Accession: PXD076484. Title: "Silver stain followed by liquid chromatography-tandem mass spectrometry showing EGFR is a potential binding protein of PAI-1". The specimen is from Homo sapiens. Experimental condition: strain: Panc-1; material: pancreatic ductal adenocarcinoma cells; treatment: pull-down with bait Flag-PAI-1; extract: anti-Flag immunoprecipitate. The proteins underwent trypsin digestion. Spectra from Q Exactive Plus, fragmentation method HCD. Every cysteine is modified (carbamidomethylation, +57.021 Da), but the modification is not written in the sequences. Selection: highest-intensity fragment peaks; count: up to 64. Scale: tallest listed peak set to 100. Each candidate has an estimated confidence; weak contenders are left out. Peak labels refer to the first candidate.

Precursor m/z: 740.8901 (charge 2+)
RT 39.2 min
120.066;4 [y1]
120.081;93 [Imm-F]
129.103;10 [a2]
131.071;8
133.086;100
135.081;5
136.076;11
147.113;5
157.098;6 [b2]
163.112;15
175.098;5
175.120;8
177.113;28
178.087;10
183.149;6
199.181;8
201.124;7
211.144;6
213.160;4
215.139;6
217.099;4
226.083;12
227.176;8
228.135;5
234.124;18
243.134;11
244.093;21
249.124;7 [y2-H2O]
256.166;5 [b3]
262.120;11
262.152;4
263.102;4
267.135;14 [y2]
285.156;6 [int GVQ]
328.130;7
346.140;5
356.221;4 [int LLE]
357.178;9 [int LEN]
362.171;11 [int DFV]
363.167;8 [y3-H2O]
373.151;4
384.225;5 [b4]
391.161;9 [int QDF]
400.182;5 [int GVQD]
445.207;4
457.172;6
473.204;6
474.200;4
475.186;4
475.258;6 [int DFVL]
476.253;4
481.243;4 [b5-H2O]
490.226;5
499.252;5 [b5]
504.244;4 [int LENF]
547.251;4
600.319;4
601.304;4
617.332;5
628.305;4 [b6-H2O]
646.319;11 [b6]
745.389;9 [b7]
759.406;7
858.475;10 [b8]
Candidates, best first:
* VGVQDFVLLENFT (99%)
Mods: none | Molecular formula: C69H105N15O21 | Calculated mass: 1479.7609 Da | Precursor error: +3.2 ppm | Intensity explained: 38% | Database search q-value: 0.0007 | Protein's organism: Homo sapiens | Observed mass: 1479.766 Da | Stretches of unproven order: V1-G2, L9-N11